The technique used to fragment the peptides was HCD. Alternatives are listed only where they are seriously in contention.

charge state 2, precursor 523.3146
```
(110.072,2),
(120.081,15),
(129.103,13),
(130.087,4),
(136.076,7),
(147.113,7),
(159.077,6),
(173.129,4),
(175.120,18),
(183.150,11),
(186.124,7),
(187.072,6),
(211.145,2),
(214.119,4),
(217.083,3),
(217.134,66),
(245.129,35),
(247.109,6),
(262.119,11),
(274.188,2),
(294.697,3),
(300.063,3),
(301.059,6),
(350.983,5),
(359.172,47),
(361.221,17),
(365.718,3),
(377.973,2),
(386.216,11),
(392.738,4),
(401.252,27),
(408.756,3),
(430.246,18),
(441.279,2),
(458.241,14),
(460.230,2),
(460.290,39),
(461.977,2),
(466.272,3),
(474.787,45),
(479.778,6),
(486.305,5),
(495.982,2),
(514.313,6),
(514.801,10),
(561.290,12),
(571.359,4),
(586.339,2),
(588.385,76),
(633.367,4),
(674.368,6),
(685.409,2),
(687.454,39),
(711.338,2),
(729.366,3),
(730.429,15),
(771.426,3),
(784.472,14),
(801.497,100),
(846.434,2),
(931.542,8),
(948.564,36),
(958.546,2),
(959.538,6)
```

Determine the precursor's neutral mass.
That works out to 1044.615 Da: (m/z − 1.00728) × 2.

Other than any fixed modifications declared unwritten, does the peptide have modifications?
None.

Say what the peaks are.
y1 +R at 175.120, y2 +V at 274.188, y3 +S at 361.221, y4 +V at 460.290, y5 +K at 588.385, y5^2 at 294.697, y6 +V at 687.454, y7 +N at 801.497, y7^2 at 401.252, y8 +F at 948.564, y8^2 at 474.787, b2 +PF at 245.129, b3 +N at 359.172, b4 +V at 458.241, b5 +K at 586.339, b6 +V at 685.409, y5-NH3 at 571.359, y7-NH3 at 784.472, y7-NH3^2 at 392.738, y8-NH3 at 931.542, y8-NH3^2 at 466.272, a2 at 217.134, a4 at 430.246, p-H2O^2 at 514.313, p-NH3^2 at 514.801, internal NV-CO at 186.124, internal NV at 214.119, internal FN at 262.119, Imm-F at 120.081

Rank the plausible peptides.
PFNVKVSVR, probability 99%